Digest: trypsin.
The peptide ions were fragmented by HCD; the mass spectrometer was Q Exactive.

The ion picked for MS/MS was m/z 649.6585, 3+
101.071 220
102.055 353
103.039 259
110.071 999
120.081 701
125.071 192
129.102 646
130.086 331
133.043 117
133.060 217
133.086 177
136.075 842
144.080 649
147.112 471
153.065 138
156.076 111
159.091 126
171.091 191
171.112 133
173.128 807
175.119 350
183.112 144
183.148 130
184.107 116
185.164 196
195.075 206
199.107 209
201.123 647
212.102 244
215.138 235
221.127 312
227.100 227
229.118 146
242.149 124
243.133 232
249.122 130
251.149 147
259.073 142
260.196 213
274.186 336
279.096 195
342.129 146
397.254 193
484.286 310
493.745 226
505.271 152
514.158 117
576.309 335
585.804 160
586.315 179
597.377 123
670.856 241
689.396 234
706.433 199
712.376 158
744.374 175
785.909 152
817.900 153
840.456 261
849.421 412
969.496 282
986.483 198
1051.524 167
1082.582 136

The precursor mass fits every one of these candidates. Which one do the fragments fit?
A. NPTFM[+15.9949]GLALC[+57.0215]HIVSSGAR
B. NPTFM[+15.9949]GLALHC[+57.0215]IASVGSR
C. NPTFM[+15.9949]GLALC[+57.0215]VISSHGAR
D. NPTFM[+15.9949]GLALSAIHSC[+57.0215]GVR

B

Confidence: high
Fragment annotation: y1 +R 175.119 | y5 505.271 | y6 +A 576.309 | y7 +I 689.396 | y8 +C[+57.0215] 849.421 | y9 +H 986.483 | y9++ 493.745 | y11++ +AL 585.804 | y13++ +GL 670.856 | y14++ +M[+15.9949] 744.374 | y15++ +F 817.900 | b2 +NP 212.102 | y14-CH4SO++ 712.376 | y15-CH4SO++ 785.909 | b2-NH3 195.075 | a2 184.107 | int. GLA 242.149 | H immonium 110.071 | F immonium 120.081 | C(cam) immonium 133.043